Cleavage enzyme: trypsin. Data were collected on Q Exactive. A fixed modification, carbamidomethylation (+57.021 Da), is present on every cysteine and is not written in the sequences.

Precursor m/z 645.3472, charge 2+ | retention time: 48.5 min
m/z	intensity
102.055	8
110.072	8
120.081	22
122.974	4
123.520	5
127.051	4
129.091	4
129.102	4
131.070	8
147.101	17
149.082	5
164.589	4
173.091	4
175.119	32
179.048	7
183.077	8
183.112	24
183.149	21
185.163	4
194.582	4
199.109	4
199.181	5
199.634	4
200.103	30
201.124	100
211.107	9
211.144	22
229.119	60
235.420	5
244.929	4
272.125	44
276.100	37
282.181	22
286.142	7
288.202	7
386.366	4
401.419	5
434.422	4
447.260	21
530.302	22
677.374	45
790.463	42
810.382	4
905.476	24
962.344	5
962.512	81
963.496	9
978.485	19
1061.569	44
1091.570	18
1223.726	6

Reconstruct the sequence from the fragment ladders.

The precursor m/z of 645.3472 at charge 2+ translates to a neutral mass of 1288.680 Da.

y series, read from the C-terminus, starting from water plus a proton (19.018):
y1 175.119: +156.101 = R
y2 288.202: +113.083 = L/I
y4 530.302: +242.100 = a gap that could be N + Q
y5 677.374: +147.072 = F
y6 790.463: +113.089 = L/I
y7 905.476: +115.013 = D
y8 962.512: +57.036 = G
y9 1061.569: +99.057 = V
From the last y ion up to MH+: 228.12 = a gap that could be D + L/I, or E + V

Result: [228.12 Da]VGDLF[242.100 Da]LR, incomplete where a mass is shown. I and L are not distinguished.

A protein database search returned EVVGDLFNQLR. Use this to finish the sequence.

228.12: EV, 228.111 by calculation
242.100: NQ, 242.102 by calculation
Calculated mass 1288.678 Da; observed 1288.680 Da.

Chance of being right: 0.99
Explained peaks:
102.055,a1
120.081,imm F
175.119,y1
201.124,a2
211.107,b2-H2O
229.119,b2
272.125,int. VGD
286.142,int. GDL
288.202,y2
530.302,y4
677.374,y5
790.463,y6
905.476,y7
962.512,y8
1061.569,y9